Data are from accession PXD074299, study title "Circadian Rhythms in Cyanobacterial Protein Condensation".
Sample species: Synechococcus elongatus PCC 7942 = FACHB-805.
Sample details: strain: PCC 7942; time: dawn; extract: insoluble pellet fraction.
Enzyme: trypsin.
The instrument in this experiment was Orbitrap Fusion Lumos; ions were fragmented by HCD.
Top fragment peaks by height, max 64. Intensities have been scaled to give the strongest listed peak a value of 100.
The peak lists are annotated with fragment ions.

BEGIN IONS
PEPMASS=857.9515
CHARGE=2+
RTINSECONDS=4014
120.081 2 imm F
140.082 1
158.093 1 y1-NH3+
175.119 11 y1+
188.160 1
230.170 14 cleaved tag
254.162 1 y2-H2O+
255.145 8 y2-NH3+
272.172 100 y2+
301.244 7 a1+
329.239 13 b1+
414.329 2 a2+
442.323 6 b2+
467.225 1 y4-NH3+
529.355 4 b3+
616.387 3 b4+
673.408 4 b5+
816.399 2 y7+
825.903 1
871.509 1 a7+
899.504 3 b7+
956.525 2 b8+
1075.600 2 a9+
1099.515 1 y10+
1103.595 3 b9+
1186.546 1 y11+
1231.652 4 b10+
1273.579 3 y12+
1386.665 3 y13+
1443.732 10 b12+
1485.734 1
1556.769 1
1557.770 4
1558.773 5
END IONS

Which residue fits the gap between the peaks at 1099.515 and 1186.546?
Gap 87.031: serine (S), residue mass 87.032.

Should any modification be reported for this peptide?
Yes. To report: a TMT 6/10/11-plex tag on the N-terminus.

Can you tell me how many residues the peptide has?
It contains 14 residues.

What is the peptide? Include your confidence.
[+229.1629]-VISSGPEGFQPDPR
Match probability: 99%

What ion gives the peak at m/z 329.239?
Peak at m/z 329.239, assigned b1+: the first residue (V), charge 1+.

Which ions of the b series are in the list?
b1, b2, b3, b4, b5, b7, b8, b9, b10 and b12.

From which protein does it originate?
RNA-binding region RNP-1 (Synpcc7942_0790, Q31Q47), residues 111 to 124 (not unique: other genes encoding it, 1).